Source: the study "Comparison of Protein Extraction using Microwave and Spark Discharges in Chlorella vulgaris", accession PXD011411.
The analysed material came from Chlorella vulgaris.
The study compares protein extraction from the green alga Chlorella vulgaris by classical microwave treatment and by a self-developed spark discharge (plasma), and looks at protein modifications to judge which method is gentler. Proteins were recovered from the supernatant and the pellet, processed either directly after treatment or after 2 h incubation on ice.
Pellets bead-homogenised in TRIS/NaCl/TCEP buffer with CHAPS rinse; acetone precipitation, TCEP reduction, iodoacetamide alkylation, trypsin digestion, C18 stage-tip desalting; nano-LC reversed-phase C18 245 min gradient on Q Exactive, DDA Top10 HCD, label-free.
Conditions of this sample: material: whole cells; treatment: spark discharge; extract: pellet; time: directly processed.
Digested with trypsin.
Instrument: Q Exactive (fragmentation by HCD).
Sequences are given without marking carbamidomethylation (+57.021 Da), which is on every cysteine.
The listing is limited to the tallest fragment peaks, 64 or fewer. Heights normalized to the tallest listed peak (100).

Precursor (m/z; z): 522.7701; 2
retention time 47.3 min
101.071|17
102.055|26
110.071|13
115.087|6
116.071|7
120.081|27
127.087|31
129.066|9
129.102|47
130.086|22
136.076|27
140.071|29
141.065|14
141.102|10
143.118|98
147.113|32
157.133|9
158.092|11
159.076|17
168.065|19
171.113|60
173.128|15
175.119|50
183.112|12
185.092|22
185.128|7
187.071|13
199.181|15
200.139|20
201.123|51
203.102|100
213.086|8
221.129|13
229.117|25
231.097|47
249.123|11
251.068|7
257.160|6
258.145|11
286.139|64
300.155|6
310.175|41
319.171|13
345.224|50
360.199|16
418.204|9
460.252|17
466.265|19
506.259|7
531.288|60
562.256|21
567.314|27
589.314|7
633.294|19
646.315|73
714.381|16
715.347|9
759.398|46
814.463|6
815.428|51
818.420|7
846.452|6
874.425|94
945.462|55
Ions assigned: 175.119 is y1 +R; 345.224 is y3 +AV; 460.252 is y4 +D; 531.288 is y5 +A; 646.315 is y6 +D; 759.398 is y7 +L; 874.425 is y8 +D; 945.462 is y9 +A; 171.113 is b2 +VA; 286.139 is b3 +D; 158.092 is y1-NH3; 257.160 is y2-NH3; 143.118 is a2; 258.145 is a3; 159.076 is int. AD-CO; 187.071 is int. AD; 201.123 is int. DL-CO; 229.117 is int. DL; 300.155 is int. ADL
Putative peptide: VADLDADAVR
Chance of being right: 0.95
PTMs: none | Chemical formula: C43H73N13O17 | Calculated mass: 1043.5247 Da | Precursor mass error: +0.9 ppm | Intensity explained: 47% | Cleavages seen: 8 of 9 | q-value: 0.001 | Stretches of unproven order: A8-V9
Apparently also in the isolation window: TETFTGVYK, charge 2, m/z 523.26; its peaks: 147.113 is y1; 231.097 is b2; 310.175 is y2; 466.265 is y4; 567.314 is y5; 714.381 is y6; 815.428 is y7